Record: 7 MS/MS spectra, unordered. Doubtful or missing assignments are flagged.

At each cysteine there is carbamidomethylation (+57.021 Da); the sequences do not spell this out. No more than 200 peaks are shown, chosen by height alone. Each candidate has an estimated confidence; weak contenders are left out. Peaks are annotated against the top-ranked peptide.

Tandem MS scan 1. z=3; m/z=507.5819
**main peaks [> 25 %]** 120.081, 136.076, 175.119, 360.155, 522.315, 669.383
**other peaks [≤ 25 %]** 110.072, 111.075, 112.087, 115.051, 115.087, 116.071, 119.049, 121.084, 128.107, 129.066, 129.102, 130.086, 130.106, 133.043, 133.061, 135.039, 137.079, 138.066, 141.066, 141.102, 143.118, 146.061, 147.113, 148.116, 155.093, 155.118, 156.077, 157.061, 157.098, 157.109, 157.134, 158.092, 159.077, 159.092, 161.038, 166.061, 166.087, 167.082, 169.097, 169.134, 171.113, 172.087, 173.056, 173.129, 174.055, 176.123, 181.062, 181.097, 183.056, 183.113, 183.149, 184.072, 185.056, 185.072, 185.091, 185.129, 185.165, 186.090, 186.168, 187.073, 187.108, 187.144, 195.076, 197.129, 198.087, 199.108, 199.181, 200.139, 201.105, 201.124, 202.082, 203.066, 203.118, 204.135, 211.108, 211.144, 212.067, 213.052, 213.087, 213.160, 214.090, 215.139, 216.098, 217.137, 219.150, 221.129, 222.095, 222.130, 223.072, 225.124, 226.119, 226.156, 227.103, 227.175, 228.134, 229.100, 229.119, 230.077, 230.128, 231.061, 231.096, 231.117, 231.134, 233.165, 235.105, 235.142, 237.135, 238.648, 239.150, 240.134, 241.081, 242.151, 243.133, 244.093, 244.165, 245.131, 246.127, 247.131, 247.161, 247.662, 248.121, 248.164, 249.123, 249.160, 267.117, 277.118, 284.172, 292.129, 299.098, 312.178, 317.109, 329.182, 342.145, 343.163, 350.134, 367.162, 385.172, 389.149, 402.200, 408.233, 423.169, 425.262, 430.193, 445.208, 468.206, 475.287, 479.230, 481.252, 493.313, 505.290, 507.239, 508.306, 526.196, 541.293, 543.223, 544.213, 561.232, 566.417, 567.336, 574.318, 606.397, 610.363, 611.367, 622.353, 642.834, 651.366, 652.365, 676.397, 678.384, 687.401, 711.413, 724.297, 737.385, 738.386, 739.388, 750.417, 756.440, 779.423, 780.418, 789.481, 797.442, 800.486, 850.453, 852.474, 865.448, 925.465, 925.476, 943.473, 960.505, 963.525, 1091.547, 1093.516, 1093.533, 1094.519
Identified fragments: 175.119 (y1), 312.178 (y2), 425.262 (y3), 522.315 (y4), 669.383 (y5), 797.442 (y6), 960.505 (y7), 1091.547 (y8), 202.082 (b2), 317.109 (b3), 430.193 (b4), 561.232 (b5), 724.297 (b6), 157.109 (y1-H2O), 158.092 (y1-NH3), 408.233 (y3-NH3), 505.290 (y4-NH3), 780.418 (y6-NH3), 943.473 (y7-NH3), 184.072 (b2-H2O), 185.056 (b2-NH3), 299.098 (b3-H2O), 543.223 (b5-H2O), 544.213 (b5-NH3), 402.200 (a4), 183.149 (internal PL-CO), 201.124 (internal N(+0.98)I-CO), 211.144 (internal PL), 217.137 (internal IM-CO), 229.119 (internal N(+0.98)I), 230.077 (internal NN(+0.98)), 245.131 (internal IM), 292.129 (internal YQ), 343.163 (internal NN(+0.98)I), 423.169 (internal MYQ), 110.072 (immonium H), 112.087 (immonium R-NH3), 120.081 (immonium F), 136.076 (immonium Y), 111.075 (immonium H M+1), 121.084 (immonium F M+1), 137.079 (immonium Y M+1), 176.123 (y1 M+1)
Candidates, best first:
- SNN(+0.98)IMYQFPLHR (confidence 70%)
- SN(+0.98)NIMYQFPLHR (confidence 25%)
Same sequence; the site is what is uncertain.
Observed mass: 1519.724 Da

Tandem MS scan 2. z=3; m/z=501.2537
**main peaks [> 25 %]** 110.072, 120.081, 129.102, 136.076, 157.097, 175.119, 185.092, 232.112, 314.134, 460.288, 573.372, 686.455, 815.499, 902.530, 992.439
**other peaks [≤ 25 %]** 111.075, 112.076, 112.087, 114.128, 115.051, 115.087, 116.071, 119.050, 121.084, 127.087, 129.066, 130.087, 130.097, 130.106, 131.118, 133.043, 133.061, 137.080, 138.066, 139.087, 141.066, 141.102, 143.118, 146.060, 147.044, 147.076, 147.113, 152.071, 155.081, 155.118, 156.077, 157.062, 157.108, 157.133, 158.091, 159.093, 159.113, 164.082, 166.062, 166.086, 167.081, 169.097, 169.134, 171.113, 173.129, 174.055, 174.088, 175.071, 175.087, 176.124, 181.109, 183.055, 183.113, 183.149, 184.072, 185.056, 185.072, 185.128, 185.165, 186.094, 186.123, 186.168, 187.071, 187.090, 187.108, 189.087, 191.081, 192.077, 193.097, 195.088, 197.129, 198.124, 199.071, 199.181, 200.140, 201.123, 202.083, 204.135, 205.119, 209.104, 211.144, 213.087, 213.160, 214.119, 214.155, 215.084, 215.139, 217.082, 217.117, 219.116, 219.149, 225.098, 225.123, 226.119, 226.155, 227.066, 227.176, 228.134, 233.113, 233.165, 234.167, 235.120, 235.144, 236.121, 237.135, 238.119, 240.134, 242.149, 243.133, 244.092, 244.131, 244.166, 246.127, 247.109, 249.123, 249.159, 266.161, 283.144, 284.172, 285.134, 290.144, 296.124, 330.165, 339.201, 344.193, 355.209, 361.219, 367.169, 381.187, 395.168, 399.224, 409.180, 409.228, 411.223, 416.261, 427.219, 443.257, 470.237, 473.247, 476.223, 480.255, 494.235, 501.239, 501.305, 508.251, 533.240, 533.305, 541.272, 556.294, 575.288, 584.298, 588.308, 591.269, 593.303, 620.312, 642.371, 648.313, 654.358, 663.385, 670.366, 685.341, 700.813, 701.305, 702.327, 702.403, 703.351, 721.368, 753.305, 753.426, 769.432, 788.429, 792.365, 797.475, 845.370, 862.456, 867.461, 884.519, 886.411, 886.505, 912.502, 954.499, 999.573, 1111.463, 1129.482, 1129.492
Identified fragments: 147.113 (y1), 284.172 (y2), 355.209 (y3), 470.237 (y4), 541.272 (y5), 654.358 (y6), 753.426 (y7), 867.461 (y8), 954.499 (y9), 175.071 (b2), 129.102 (y1-H2O), 130.087 (y1-NH3), 266.161 (y2-H2O), 157.062 (b2-H2O), 147.076 (a2), 110.072 (immonium H), 133.043 (immonium C(cam)), 111.075 (immonium H M+1), 130.106 (y1-H2O M+1)
Candidates, best first:
- SSICVSNVLADAHK picked at isotope +1 (confidence 90%)
Mods: only the fixed ones
Calculated monoisotopic mass: 1499.7402 Da
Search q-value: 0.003
Observed mass: 1500.739 Da (M+1 peak)
Order not shown by the fragments: I3-V5

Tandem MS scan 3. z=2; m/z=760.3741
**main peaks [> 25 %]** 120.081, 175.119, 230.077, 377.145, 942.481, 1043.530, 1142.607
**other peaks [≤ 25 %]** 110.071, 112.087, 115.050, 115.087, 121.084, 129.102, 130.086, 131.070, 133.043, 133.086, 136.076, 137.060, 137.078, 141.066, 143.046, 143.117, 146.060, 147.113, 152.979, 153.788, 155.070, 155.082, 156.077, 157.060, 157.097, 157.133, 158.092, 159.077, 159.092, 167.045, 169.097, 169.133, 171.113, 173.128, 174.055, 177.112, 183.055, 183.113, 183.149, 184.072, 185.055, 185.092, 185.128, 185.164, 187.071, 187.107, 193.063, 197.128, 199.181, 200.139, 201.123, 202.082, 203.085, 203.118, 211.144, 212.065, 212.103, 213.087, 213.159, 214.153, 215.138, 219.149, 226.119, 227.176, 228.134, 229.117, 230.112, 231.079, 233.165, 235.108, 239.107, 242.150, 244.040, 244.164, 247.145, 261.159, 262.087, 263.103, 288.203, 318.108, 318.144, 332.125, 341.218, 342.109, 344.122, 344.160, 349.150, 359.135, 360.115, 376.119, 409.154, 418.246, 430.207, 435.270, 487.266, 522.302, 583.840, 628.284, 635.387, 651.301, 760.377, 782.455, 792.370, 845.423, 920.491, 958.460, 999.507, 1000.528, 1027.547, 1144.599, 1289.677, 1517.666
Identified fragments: 175.119 (y1), 288.203 (y2), 435.270 (y3), 522.302 (y4), 635.387 (y5), 782.455 (y6), 942.481 (y7), 1043.530 (y8), 1142.607 (y9), 1289.677 (y10), 230.077 (b2), 377.145 (b3), 158.092 (y1-NH3), 418.246 (y3-NH3), 212.065 (b2-H2O), 359.135 (b3-H2O), 360.115 (b3-NH3), 202.082 (a2), 349.150 (a3), 173.128 (internal VT-CO), 183.113 (internal VT-H2O), 201.123 (internal VT), 219.149 (internal FV-CO), 233.165 (internal FL-CO), 235.108 (internal SF), 247.145 (internal FV), 261.159 (internal FL), 262.087 (internal TC), 263.103 (internal DF), 409.154 (internal TCF), 112.087 (immonium R-NH3), 120.081 (immonium F), 133.043 (immonium C(cam)), 121.084 (immonium F M+1), 203.085 (a2 M+1), 231.079 (b2 M+1)
Candidates, best first:
- NDFVTCFLSFLR picked at isotope +1 (confidence 99%)
Mods: only the fixed ones
Calculated monoisotopic mass: 1517.7337 Da
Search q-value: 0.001
Observed mass: 1518.734 Da (M+1 peak)
Order not shown by the fragments: N1-D2

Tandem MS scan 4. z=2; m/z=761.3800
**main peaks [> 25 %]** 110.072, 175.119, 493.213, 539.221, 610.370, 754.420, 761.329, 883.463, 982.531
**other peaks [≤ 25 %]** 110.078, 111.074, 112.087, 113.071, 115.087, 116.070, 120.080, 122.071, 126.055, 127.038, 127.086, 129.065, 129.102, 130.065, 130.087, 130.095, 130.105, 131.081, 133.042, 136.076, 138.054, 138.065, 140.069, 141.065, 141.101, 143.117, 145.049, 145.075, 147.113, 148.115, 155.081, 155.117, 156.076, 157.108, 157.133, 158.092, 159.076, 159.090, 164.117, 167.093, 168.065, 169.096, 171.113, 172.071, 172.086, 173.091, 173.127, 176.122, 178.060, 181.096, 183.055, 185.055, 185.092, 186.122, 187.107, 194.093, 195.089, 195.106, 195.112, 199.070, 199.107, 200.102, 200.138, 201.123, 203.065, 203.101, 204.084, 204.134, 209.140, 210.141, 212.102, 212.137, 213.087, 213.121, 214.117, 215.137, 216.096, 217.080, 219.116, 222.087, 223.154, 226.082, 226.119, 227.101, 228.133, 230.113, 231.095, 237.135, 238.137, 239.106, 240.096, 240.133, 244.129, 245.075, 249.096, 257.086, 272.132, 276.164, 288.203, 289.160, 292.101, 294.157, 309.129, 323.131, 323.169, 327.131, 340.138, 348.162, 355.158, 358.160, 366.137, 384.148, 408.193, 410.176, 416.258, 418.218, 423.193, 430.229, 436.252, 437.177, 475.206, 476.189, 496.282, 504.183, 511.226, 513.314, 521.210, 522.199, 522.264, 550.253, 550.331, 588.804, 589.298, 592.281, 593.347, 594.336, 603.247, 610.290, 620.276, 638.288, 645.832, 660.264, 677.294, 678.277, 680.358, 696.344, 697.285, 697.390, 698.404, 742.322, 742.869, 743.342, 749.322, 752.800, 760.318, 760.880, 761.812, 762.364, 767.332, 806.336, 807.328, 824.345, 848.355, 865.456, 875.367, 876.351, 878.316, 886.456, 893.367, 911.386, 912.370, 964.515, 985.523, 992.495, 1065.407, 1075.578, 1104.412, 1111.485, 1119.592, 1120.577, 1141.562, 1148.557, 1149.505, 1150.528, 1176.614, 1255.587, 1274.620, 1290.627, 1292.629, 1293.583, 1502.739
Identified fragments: 175.119 (y1), 288.203 (y2), 416.258 (y3), 513.314 (y4), 610.370 (y5), 754.420 (y7), 883.463 (y8), 982.531 (y9), 1119.592 (y10), 1176.614 (y11), 588.804 (y11++), 645.832 (y12++), 231.095 (b2), 539.221 (b5), 638.288 (b6), 767.332 (b7), 911.386 (b9), 157.108 (y1-H2O), 158.092 (y1-NH3), 496.282 (y4-NH3), 865.456 (y8-H2O), 964.515 (y9-H2O), 213.087 (b2-H2O), 327.131 (b3-H2O), 384.148 (b4-H2O), 521.210 (b5-H2O), 522.199 (b5-NH3), 620.276 (b6-H2O), 749.322 (b7-H2O), 806.336 (b8-H2O), 807.328 (b8-NH3), 893.367 (b9-H2O), 203.101 (a2), 511.226 (a5), 610.290 (a6), 760.880 (precursor++), 167.093 (internal GH-CO), 172.071 (internal NG), 185.092 (internal SP), 195.089 (internal GH), 195.112 (internal PP), 209.140 (internal HV-CO), 216.096 (internal TN), 226.119 (internal PQ), 237.135 (internal HV), 294.157 (internal GHV), 309.129 (internal NGH), 323.169 (internal PPQ), 410.176 (internal TNGH), 436.252 (internal PPQL), 110.072 (immonium H), 112.087 (immonium R-NH3), 111.074 (immonium H M+1), 176.122 (y1 M+1), 210.141 (internal HV-CO M+1), 238.137 (internal HV M+1)
Candidates, best first:
- ETNGHVEGSPPQLR picked at isotope +1 (confidence 99%)
Mods: none
Calculated monoisotopic mass: 1519.7379 Da
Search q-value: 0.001
Observed mass: 1520.745 Da (M+1 peak)
Order not shown by the fragments: E1-T2, G8-S9

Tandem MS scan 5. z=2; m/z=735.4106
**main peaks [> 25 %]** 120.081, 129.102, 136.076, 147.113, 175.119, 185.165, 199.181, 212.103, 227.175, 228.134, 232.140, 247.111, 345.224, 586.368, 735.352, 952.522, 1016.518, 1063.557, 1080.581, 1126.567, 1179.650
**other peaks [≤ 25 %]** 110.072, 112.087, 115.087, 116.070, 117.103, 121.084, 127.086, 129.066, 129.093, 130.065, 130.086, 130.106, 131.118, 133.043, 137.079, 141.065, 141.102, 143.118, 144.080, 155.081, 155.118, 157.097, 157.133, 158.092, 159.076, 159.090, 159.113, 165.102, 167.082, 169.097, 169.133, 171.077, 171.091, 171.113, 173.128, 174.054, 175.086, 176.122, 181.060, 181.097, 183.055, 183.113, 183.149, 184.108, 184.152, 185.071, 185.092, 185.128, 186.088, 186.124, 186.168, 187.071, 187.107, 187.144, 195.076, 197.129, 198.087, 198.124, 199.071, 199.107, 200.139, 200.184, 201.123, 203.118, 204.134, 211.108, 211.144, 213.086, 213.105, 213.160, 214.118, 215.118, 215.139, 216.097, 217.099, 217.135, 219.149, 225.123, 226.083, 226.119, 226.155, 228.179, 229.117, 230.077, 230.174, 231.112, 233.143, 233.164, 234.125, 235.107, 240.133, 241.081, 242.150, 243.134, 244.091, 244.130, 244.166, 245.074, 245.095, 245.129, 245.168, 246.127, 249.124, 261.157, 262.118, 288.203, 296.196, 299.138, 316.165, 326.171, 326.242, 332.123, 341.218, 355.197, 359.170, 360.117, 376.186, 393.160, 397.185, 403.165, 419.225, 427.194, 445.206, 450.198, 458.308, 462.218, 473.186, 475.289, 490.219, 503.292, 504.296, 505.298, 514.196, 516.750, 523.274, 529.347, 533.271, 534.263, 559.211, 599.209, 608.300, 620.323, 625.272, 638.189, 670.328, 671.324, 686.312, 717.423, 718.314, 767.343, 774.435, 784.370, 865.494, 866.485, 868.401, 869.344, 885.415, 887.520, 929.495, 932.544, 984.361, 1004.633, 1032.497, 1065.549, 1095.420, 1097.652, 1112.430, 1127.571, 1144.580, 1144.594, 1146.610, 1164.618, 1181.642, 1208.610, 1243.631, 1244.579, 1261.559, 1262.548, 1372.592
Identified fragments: 175.119 (y1), 232.140 (y2), 345.224 (y3), 458.308 (y4), 529.347 (y5), 586.368 (y6), 929.495 (y9), 1016.518 (y10), 1144.580 (y11), 227.175 (b2), 326.242 (b3), 158.092 (y1-NH3), 865.494 (y9-CH4SO), 952.522 (y10-CH4SO), 1080.581 (y11-CH4SO), 1126.567 (y11-H2O), 1179.650 (y12-CH4SO), 199.181 (a2), 228.134 (internal VGA), 242.150 (internal GAI), 341.218 (internal LVQ), 112.087 (immonium R-NH3), 176.122 (y1 M+1), 200.184 (a2 M+1), 228.179 (b2 M+1), 233.143 (y2 M+1), 1127.571 (y11-H2O M+1)
Candidates, best first:
- LLVQSD(-18.01)M(+15.99)VGAIIGR (confidence 85%)
Mods: dehydration on D6 and oxidation on M7
Calculated monoisotopic mass: 1468.8072 Da
Precursor error: -0.4 ppm
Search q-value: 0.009
Observed mass: 1468.807 Da
Order not shown by the fragments: D6-V8

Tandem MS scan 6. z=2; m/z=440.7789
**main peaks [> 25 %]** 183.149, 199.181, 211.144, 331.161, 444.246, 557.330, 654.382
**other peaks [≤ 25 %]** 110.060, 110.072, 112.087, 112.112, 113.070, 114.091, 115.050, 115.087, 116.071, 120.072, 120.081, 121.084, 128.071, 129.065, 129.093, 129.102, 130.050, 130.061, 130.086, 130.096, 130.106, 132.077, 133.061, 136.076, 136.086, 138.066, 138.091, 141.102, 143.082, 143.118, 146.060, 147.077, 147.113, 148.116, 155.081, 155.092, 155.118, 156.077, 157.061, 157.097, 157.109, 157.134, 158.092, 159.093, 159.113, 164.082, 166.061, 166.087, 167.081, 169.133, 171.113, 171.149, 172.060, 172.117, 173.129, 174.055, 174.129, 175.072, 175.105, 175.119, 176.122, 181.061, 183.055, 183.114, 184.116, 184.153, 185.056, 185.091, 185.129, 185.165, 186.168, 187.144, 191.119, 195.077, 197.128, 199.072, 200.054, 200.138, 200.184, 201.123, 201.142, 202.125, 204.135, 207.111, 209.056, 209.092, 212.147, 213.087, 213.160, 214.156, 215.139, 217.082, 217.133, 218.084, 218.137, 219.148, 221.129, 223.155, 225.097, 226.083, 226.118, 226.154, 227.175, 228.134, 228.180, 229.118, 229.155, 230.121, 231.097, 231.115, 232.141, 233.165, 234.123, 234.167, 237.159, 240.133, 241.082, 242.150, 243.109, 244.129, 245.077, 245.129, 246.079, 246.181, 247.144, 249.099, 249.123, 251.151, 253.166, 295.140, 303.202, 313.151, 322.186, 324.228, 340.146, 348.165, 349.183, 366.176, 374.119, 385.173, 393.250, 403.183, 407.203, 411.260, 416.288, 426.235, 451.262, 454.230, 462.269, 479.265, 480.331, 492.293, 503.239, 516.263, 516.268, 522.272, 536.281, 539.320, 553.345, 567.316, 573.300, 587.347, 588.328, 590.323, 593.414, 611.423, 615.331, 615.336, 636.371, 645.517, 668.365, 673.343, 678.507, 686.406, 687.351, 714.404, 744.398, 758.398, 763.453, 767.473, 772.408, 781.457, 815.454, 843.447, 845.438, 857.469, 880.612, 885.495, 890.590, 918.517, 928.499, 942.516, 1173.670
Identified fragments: 147.113 (y1), 246.181 (y2), 557.330 (y5), 654.382 (y6), 767.473 (y7), 227.175 (b2), 324.228 (b3), 129.102 (y1-H2O), 130.086 (y1-NH3), 229.155 (y2-NH3), 539.320 (y5-H2O), 636.371 (y6-H2O), 199.181 (a2), 148.116 (y1 M+1), 200.184 (a2 M+1), 228.180 (b2 M+1)
Candidates, best first:
- IIPVDPVK (confidence 85%)
Mods: none
Calculated monoisotopic mass: 879.5430 Da
Precursor error: +0.3 ppm
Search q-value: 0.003
Observed mass: 879.543 Da
Order not shown by the fragments: V4-P6

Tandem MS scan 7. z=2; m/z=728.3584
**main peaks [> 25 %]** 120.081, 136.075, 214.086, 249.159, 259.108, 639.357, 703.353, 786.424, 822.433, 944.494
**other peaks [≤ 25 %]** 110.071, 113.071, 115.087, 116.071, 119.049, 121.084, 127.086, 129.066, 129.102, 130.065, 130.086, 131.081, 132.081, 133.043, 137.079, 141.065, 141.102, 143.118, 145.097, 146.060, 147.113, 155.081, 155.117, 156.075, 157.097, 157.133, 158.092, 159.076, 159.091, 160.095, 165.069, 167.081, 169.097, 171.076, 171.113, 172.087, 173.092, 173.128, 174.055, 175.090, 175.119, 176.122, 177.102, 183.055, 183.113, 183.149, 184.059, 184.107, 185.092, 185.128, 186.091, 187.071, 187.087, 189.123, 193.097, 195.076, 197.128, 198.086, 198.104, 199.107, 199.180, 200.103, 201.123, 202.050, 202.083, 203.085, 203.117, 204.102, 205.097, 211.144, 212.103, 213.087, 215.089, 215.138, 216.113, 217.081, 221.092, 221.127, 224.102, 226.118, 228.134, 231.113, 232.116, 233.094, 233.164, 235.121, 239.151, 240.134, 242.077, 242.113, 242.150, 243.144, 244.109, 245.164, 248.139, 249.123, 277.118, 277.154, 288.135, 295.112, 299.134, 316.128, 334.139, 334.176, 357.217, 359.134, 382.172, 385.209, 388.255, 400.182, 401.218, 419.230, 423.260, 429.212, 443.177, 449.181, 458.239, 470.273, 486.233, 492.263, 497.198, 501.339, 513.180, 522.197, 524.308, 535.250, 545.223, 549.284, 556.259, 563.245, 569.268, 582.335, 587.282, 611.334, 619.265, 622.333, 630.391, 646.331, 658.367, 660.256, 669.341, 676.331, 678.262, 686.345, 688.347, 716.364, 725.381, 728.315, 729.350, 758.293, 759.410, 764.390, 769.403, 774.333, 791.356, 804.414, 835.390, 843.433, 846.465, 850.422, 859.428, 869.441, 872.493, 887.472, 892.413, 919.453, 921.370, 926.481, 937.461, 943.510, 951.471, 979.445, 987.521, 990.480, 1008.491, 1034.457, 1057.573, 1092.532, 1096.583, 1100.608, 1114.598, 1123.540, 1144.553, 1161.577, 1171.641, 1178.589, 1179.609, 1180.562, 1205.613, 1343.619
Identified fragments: 175.119 (y1), 549.284 (y4), 646.331 (y5), 703.353 (y6), 850.422 (y7), 951.471 (y8), 1008.491 (y9), 1178.589 (y11), 277.118 (b2), 334.139 (b3), 158.092 (y1-NH3), 582.335 (y5-CH4SO), 639.357 (y6-CH4SO), 786.424 (y7-CH4SO), 887.472 (y8-CH4SO), 944.494 (y9-CH4SO), 990.480 (y9-H2O), 1057.573 (y10-CH4SO), 1114.598 (y11-CH4SO), 1161.577 (y11-NH3), 259.108 (b2-H2O), 316.128 (b3-H2O), 429.212 (b4-H2O), 486.233 (b5-H2O), 587.282 (b6-H2O), 249.123 (a2), 228.134 (internal GLG), 419.230 (internal LGTF), 120.081 (immonium F), 121.084 (immonium F M+1), 176.122 (y1 M+1)
Candidates, best first:
- EFGLGTFGPQM(+15.99)VR picked at isotope +1 (confidence 95%)
Mods: oxidation on M11
Calculated monoisotopic mass: 1453.7024 Da
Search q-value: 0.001
Observed mass: 1454.702 Da (M+1 peak)
Order not shown by the fragments: E1-F2, Q10-V12

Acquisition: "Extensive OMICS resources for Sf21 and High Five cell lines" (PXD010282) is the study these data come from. Organisms in this study: Spodoptera frugiperda and Trichoplusia ni. The proteins underwent trypsin digestion. The peak lists were processed by MaxQuant, which moves fragments of known charge to their 1+ m/z.